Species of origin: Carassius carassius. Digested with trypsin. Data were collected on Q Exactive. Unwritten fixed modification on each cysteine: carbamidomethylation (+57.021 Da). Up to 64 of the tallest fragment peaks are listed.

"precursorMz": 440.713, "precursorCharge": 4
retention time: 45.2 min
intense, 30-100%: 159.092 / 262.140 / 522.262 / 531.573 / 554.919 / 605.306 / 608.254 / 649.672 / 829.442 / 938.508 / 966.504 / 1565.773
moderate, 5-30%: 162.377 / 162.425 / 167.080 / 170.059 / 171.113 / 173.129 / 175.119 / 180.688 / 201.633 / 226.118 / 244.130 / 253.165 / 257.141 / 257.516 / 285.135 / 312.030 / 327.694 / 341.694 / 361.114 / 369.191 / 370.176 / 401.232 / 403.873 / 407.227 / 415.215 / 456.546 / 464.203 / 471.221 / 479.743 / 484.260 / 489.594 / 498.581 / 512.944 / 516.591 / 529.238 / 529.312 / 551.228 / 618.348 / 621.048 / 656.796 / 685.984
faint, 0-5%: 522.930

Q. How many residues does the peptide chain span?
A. Peptide length = 14 residues.

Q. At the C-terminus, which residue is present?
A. Lysine (K)

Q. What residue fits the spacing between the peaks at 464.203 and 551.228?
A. The difference is 87.025, which corresponds to serine (S), residue mass 87.032.

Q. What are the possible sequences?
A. LRQFHFHWGSSDDK
Match probability: 99%
Could also be: nothing close

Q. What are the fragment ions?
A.
* 159.092 = imm(W)
* 244.130 = y2-18
* 253.165 = b2-17
* 262.140 = y2
* 341.694 = b5(2+)
* 403.873 = b9(3+)
* 464.203 = y4
* 551.228 = y5
* 605.306 = b9(2+)
* 608.254 = y6
* 829.442 = b6
* 938.508 = a7
* 966.504 = b7

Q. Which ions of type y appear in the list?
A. y2, y4, y5 and y6.